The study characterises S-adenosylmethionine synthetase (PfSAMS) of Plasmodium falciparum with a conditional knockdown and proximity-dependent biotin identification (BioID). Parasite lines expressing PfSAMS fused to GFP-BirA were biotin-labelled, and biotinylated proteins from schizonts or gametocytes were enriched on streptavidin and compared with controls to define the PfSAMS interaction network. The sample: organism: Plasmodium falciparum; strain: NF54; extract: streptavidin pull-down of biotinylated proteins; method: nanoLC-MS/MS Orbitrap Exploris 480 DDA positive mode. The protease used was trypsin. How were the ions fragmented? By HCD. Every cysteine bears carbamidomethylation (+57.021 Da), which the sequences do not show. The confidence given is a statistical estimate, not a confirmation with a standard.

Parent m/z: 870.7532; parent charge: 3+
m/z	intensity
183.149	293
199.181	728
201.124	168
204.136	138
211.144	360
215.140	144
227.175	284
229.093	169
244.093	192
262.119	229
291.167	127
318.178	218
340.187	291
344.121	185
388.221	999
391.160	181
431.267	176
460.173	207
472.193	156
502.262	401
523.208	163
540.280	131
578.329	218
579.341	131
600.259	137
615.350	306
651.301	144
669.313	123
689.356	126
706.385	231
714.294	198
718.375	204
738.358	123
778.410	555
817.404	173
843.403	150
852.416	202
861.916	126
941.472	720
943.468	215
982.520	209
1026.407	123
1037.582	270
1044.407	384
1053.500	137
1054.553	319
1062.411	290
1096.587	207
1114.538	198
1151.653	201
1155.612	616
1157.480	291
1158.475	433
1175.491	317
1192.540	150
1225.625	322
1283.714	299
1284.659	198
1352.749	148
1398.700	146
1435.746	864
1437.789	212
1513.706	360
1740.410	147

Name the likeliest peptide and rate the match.
YGHNQNCTSIPLENLYQFLGNK
ID confidence: confident

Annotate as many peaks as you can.
1435.746 (y12), 1158.475 (b10-NH3), 1044.407 (b9-H2O), 1225.625 (y10), 1175.491 (b10), 1157.480 (b10-H2O), 340.187 (PLE internal), 1062.411 (b9), 706.385 (y6), 578.329 (y5), 318.178 (y3), 982.520 (y8), 1096.587 (y9), 718.375 (y12^2+), 852.416 (y7-NH3), 714.294 (b6), 431.267 (y4), 472.193 (b4), 600.259 (b5), 540.280 (y9-NH3^2+), 689.356 (y6-NH3)

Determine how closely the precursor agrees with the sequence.
The error is +1.7 ppm relative to the theoretical m/z of 870.7517.

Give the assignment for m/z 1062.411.
That's b9 at m/z 1062.411, in other words the first 9 residues (YGHNQNCTS), charge 1+.

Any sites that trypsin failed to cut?
No missed sites.